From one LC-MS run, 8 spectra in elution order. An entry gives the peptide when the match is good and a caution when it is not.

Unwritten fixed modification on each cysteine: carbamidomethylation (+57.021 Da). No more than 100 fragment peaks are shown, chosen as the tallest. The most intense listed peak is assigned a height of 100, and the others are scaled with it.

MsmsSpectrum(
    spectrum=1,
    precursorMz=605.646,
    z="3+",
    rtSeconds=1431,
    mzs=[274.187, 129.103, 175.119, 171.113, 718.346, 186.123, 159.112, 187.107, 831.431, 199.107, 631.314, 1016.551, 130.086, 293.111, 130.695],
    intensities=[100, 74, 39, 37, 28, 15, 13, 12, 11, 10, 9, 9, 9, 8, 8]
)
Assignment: TPSVEEGVGKLSGGNQQK
Est. probability: 0.90
Elemental formula: C75H127N23O29
Backbone bonds with an ion: 5 of 17
Assignments:
mz,ion
631.314,y6
718.346,y7
831.431,y8
1016.551,y10
199.107,b2
129.103,y1-H2O
130.086,y1-NH3
171.113,a2

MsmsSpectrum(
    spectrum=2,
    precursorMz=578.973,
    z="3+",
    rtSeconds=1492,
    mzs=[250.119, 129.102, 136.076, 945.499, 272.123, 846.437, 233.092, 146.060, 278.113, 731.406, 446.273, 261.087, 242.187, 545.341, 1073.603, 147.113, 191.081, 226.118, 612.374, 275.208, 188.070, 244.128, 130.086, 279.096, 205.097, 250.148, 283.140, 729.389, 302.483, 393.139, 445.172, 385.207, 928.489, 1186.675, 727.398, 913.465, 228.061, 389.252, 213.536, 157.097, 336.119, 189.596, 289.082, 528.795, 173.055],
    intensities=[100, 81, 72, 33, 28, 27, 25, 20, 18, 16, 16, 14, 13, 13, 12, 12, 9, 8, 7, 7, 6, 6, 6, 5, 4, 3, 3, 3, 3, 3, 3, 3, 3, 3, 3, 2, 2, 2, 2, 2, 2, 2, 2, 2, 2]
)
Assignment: NYDGVLKVDGEVGNKK
Est. probability: 0.99
Elemental formula: C75H123N21O26
Backbone bonds with an ion: 12 of 15
Assignments:
mz,ion
147.113,y1
275.208,y2
389.252,y3
446.273,y4
545.341,y5
731.406,y7
846.437,y8
945.499,y9
1073.603,y10
1186.675,y11
729.389,y14 2+
278.113,b2
393.139,b3
129.102,y1-H2O
130.086,y1-NH3
928.489,y9-NH3
528.795,y10-NH3 2+
261.087,b2-NH3
250.119,a2
157.097,int GV
173.055,int DG
242.187,int LK
272.123,int DGV
279.096,int YD
336.119,int YDG
385.207,int DGVL
136.076,imm Y

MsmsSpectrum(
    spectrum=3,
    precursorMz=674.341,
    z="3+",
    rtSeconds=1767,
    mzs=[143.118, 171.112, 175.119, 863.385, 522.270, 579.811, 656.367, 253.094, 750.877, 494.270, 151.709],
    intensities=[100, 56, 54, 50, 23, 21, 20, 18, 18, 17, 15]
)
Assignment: GIVDHPEDVRINESTSPR
Est. probability: 0.60
Assignments:
mz,ion
175.119,y1
579.811,y10 2+
171.112,b2
522.270,b5
863.385,b8
143.118,a2
494.270,a5
253.094,int DH

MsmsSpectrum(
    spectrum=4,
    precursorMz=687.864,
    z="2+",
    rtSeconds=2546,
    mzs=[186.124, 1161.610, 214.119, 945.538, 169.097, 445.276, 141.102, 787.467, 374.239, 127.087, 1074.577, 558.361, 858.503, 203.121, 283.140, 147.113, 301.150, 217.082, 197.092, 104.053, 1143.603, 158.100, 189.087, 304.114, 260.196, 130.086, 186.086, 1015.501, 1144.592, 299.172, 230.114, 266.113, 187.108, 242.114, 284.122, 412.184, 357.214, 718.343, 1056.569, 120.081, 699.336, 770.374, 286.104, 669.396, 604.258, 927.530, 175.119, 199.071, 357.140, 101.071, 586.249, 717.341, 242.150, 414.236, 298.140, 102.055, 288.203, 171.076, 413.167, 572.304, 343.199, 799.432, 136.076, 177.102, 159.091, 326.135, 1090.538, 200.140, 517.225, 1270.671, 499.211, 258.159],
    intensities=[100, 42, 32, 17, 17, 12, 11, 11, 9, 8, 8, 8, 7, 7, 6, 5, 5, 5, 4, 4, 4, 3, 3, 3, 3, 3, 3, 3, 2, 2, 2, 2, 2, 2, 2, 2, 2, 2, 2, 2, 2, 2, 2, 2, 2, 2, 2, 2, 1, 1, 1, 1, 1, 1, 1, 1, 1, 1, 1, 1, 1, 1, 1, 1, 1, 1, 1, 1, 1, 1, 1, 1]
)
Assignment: NVSESATQLANLK
Est. probability: 0.99
Elemental formula: C57H99N17O22
Backbone bonds with an ion: 10 of 12
Assignments:
mz,ion
147.113,y1
260.196,y2
374.239,y3
445.276,y4
558.361,y5
787.467,y7
858.503,y8
945.538,y9
1074.577,y10
1161.610,y11
214.119,b2
301.150,b3
517.225,b5
130.086,y1-NH3
357.214,y3-NH3
669.396,y6-NH3
927.530,y9-H2O
1056.569,y10-H2O
1143.603,y11-H2O
1144.592,y11-NH3
572.304,y11-H2O 2+
197.092,b2-NH3
283.140,b3-H2O
284.122,b3-NH3
412.184,b4-H2O
413.167,b4-NH3
499.211,b5-H2O
186.124,a2
169.097,int VS-H2O
186.086,int AN
187.108,int VS
189.087,int SE-CO
199.071,int SE-H2O
217.082,int SE
230.114,int TQ
242.150,int QL
286.104,int SES-H2O
299.172,int LAN
304.114,int SES
343.199,int TQL
414.236,int ATQL
101.071,imm Q
102.055,imm E

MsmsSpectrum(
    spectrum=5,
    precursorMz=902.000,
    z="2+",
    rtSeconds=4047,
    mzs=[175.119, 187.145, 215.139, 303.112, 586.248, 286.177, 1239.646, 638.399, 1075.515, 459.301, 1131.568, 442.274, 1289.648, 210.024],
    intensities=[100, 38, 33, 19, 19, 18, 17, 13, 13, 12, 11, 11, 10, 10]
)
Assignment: TIAYVFADAGRPVPGLR
Est. probability: 0.90
Elemental formula: C83H131N23O22
Backbone bonds with an ion: 5 of 16
Assignments:
mz,ion
175.119,y1
442.274,y4
638.399,y6
215.139,b2
286.177,b3
187.145,a2

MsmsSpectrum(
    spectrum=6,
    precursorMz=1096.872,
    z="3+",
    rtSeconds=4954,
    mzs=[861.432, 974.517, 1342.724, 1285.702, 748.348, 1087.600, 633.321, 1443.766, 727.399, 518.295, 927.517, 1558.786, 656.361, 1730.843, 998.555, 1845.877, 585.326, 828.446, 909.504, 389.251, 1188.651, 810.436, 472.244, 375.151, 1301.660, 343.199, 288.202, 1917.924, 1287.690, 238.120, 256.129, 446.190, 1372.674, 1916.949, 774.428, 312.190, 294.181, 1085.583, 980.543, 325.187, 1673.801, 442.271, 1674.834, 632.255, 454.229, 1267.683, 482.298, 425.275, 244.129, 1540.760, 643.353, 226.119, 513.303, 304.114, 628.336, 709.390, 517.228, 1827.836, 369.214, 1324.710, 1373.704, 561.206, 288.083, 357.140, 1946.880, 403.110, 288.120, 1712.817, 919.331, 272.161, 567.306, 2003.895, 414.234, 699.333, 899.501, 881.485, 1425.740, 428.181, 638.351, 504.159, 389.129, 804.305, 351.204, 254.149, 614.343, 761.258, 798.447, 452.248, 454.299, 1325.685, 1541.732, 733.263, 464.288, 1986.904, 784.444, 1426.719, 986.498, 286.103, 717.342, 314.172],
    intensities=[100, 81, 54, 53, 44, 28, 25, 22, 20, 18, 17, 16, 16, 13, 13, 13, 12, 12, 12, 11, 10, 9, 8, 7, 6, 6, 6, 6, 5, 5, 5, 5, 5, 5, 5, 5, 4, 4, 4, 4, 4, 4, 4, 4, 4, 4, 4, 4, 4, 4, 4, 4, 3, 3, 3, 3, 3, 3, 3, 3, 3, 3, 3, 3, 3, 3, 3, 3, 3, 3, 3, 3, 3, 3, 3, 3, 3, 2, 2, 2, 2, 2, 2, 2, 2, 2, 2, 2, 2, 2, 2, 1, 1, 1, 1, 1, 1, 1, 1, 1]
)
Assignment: VDKELAATVASTDAADGDDTGPTLILDDETIR
Est. probability: 0.99
Elemental formula: C137H226N36O57
Backbone bonds with an ion: 24 of 31
Assignments:
mz,ion
288.202,y2
389.251,y3
518.295,y4
633.321,y5
748.348,y6
861.432,y7
974.517,y8
1087.600,y9
1188.651,y10
1285.702,y11
643.353,y11 2+
1342.724,y12
1443.766,y13
1730.843,y16
1845.877,y17
343.199,b3
472.244,b4
585.326,b5
656.361,b6
727.399,b7
828.446,b8
927.517,b9
998.555,b10
1085.583,b11
1301.660,b13
1946.880,b20
2003.895,b21
1267.683,y11-H2O
1324.710,y12-H2O
1325.685,y12-NH3
325.187,b3-H2O
454.229,b4-H2O
638.351,b6-H2O
709.390,b7-H2O
810.436,b8-H2O
909.504,b9-H2O
980.543,b10-H2O
1426.719,b15-NH3
1540.760,b16-H2O
1541.732,b16-NH3
1827.836,b19-H2O
238.120,int TGP-H2O
244.129,int DK
254.149,int ATV-H2O
256.129,int TGP
272.161,int ATV
286.103,int STD-H2O
288.083,int DGD
288.120,int TDA
294.181,int PTL-H2O
304.114,int STD
312.190,int PTL
314.172,int ELA
369.214,int GPTL
375.151,int ASTD
389.129,int GDDT
403.110,int DGDD
425.275,int PTLI

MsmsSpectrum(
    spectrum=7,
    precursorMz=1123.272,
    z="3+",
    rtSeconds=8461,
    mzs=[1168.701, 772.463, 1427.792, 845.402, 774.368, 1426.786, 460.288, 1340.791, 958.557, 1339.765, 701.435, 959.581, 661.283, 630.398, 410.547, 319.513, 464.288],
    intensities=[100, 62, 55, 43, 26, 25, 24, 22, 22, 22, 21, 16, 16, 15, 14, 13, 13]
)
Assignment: ADVM[Oxidation]DLLAPLGPVYQAGTLSGNPLSVAAGLATLR
Est. probability: 0.90
Elemental formula: C149H247N39O47S
Backbone bonds with an ion: 11 of 33
Assignments:
mz,ion
460.288,y4
630.398,y6
701.435,y7
772.463,y8
958.557,y10
1168.701,y12
1339.765,y14
1426.786,y15
661.283,b6
774.368,b7
845.402,b8
464.288,int PLGPV

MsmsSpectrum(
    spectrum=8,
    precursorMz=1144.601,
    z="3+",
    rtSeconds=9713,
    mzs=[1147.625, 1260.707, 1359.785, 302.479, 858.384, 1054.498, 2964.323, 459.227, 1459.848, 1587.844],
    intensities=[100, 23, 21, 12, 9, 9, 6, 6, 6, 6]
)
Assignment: DLQEDKEPVFDSVQTLEVVLPAFAGMIATLR
Est. probability: 0.60
Assignments:
mz,ion
1147.625,y11
1260.707,y12
1359.785,y13
858.384,b7
1054.498,b9

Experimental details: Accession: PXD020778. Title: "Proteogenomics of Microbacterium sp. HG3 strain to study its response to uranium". The sample analysed here came from Microbacterium sp. The sample: strain: HG3. Peptides were generated by digestion with trypsin. Which instrument? Q Exactive HF.